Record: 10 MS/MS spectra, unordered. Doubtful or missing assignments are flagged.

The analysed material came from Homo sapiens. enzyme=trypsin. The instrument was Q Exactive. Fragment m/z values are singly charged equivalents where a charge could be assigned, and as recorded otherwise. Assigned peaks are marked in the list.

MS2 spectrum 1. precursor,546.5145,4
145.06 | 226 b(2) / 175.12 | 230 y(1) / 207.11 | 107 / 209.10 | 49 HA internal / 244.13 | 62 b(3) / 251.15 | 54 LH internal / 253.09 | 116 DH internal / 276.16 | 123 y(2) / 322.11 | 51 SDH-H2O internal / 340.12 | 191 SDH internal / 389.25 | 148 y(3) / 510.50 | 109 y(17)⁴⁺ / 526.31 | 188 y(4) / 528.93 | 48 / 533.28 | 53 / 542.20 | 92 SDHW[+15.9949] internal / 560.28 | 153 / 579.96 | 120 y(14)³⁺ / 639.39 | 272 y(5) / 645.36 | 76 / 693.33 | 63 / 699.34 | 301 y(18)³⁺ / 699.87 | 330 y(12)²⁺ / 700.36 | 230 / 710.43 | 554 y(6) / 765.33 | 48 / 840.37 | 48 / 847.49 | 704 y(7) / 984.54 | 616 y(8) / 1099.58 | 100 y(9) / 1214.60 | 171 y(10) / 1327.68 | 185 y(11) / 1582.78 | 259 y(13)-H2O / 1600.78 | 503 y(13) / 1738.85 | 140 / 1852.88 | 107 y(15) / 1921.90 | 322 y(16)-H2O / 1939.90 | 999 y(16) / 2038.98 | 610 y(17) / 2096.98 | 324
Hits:
  SGVSDHW[+15.9949]ALDDHHALHLTR (0.65)
  SGVSDH[+15.9949]WALDDHHALHLTR (0.10)

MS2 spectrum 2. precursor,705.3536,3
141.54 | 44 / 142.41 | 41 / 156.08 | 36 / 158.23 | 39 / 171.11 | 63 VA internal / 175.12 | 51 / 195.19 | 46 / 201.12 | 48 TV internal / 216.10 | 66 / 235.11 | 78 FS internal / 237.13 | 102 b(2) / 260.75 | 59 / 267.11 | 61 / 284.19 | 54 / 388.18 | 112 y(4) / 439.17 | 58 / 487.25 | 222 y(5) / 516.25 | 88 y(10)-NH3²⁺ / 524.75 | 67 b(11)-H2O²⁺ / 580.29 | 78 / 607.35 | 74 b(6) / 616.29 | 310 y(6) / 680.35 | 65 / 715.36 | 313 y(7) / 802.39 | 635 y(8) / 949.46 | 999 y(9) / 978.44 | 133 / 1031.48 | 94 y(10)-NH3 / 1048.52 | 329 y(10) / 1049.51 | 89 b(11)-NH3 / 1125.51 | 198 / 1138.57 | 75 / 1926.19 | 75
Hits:
  VHTVVASNNGSVFSVEVD[-18.0106]GSK (0.35)

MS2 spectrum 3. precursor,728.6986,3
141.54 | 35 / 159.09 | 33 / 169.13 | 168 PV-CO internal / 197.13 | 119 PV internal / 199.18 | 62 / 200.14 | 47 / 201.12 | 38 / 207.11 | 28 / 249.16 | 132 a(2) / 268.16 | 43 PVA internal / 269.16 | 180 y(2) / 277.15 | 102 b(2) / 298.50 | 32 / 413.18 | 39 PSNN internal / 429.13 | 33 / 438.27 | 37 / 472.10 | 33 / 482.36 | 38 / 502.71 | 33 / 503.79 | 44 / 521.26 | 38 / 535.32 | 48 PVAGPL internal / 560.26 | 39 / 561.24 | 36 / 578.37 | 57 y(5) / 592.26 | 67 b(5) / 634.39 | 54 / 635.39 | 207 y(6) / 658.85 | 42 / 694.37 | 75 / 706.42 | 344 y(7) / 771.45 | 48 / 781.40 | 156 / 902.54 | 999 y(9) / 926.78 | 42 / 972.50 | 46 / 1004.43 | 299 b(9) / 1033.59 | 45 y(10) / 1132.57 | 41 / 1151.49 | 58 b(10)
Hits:
  IYAEDPSNNFMPVAGPLVHL (0.90)
Monoisotopic mass: 2183.0721 Da
Cleavages seen: 9 of 19
Peptide ends: one end was not made by the enzyme

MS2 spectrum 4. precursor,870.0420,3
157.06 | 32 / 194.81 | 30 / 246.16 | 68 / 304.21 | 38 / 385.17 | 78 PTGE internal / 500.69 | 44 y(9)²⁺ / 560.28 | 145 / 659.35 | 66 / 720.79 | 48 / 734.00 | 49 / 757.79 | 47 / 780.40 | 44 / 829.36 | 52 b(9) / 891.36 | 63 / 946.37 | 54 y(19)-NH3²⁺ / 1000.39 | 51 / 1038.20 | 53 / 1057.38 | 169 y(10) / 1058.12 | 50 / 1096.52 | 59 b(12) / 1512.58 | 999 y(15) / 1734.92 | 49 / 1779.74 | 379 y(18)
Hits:
  GTEAGQVGEPGIPTGEAGPSC[+119.0041]SSASDK (0.35)

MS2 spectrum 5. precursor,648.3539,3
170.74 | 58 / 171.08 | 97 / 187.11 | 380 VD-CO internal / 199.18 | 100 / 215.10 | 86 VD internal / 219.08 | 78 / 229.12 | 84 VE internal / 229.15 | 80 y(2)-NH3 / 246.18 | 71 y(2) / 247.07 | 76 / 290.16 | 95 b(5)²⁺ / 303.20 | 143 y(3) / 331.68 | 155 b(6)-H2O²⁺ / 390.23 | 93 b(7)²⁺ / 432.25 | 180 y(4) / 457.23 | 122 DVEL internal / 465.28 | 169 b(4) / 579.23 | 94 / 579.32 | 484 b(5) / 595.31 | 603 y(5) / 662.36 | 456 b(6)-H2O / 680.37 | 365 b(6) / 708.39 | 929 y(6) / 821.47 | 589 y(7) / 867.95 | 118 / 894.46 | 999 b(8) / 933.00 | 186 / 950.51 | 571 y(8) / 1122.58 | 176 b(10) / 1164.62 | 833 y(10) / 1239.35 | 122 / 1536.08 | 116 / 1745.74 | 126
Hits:
  HTLLNTVDVELIYEGVK (0.99)
Monoisotopic mass: 1942.0411 Da
Cleavages seen: 12 of 16
Peptide ends: one end was not made by the enzyme

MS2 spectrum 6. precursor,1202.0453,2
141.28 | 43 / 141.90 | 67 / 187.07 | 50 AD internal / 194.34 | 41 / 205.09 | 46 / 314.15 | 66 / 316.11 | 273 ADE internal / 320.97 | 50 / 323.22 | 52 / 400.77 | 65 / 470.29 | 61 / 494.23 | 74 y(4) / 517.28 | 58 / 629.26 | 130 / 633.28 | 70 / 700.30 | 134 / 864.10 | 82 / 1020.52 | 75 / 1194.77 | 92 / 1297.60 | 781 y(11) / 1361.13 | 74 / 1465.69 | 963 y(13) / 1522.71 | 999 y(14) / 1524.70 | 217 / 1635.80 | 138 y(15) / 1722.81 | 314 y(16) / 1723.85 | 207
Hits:
  MADEAYSIGPAPSQQSYLSMEK (0.90)
Monoisotopic mass: 2402.0770 Da
Cleavages seen: 6 of 21
Peptide ends: one end was not made by the enzyme

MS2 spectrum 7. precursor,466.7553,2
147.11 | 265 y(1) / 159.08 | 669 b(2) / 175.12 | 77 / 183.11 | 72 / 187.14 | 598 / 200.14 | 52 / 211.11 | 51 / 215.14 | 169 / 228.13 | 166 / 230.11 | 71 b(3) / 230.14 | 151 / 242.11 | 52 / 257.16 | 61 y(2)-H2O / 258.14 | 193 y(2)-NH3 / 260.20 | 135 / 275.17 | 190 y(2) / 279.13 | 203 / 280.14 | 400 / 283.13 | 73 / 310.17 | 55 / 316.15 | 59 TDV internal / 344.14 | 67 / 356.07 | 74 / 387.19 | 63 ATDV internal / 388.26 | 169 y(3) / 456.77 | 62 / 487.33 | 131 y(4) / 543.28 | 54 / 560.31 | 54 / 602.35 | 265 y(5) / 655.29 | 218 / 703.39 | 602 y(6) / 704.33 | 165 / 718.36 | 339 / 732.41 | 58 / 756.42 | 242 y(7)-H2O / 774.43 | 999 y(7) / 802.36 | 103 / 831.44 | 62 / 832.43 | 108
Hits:
  SAATDVLQK (0.99)
Monoisotopic mass: 931.4975 Da
Cleavages seen: 7 of 8
Peptide ends: one end was not made by the enzyme

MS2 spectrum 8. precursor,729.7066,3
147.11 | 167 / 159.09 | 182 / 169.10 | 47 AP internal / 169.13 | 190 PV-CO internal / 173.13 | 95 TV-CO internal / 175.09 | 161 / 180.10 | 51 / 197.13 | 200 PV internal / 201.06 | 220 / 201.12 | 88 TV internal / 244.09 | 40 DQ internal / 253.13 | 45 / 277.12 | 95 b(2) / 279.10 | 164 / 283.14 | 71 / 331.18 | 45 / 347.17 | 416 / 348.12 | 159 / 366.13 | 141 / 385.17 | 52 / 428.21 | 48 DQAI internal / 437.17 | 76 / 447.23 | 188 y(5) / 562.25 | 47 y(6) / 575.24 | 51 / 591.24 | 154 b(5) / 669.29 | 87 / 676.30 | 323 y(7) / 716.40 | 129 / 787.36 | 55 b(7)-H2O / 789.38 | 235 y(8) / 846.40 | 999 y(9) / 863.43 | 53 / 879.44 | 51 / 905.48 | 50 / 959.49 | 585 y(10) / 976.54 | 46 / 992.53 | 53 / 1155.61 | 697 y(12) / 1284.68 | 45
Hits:
  IM[+31.9898]DQAITVGAPVIGLNDSGGAR (0.40)

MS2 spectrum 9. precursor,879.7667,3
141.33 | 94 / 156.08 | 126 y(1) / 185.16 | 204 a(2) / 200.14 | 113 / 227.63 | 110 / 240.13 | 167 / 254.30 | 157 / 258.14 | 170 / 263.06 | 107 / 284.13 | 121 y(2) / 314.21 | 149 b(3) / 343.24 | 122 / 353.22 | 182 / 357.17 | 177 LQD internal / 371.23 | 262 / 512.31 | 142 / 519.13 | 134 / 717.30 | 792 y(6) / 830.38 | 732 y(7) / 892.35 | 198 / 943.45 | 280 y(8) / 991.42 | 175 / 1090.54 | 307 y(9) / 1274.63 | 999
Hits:
  VITLSYQEQELQDFLLSQMSQH (0.90)
Monoisotopic mass: 2636.2792 Da
Cleavages seen: 7 of 21
Peptide ends: one end was not made by the enzyme

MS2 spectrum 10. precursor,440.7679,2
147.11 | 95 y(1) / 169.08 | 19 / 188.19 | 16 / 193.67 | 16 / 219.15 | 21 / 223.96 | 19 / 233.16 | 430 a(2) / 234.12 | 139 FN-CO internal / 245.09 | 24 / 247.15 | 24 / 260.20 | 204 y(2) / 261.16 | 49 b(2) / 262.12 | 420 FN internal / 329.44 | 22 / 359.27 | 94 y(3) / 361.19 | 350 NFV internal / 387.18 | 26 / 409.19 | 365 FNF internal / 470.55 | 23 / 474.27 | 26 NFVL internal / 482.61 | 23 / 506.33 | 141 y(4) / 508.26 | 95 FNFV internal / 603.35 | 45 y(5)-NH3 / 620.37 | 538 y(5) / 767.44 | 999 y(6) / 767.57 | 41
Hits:
  IFNFVLK (0.99)
Monoisotopic mass: 879.5218 Da
Cleavages seen: 6 of 6
Peptide ends: one end was not made by the enzyme